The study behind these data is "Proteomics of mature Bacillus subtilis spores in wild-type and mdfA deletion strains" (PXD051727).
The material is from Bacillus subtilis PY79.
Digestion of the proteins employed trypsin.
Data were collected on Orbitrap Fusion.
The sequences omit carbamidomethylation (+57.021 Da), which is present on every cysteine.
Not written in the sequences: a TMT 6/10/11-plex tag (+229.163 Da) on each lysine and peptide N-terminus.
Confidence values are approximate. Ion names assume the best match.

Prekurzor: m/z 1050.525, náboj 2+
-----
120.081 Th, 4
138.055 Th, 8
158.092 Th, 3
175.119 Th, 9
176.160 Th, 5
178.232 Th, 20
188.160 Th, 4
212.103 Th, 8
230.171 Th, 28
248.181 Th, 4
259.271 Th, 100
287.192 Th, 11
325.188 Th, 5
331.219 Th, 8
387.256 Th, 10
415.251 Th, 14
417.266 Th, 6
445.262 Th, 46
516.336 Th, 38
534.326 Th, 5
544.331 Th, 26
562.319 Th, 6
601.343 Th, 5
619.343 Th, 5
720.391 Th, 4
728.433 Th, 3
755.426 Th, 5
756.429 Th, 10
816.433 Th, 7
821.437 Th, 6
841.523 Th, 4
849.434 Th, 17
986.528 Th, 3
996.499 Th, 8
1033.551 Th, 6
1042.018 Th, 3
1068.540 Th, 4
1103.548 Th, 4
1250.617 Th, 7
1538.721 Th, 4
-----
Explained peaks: 175.12 = y1 +R | 601.34 = y5 | 1538.72 = y14 | 287.19 = b1 +G | 415.25 = b2 +Q | 562.32 = b3 +F | 619.34 = b4 +G | 720.39 = b5 +T | 849.43 = b6 +E | 996.50 = b7 +F | 158.09 = y1-NH3 | 387.26 = a2 | 534.33 = a3 | 821.44 = a6 | 120.08 = imm. F | 230.17 = intact tag
Top candidate: GQFGTEFASETDAQQVR (high, 90%)
Calculated mass: 2099.0123 Da
Bonds covered: 9 of 16
Measured neutral mass: 2099.035 Da
Peptide ends: one end was not made by the enzyme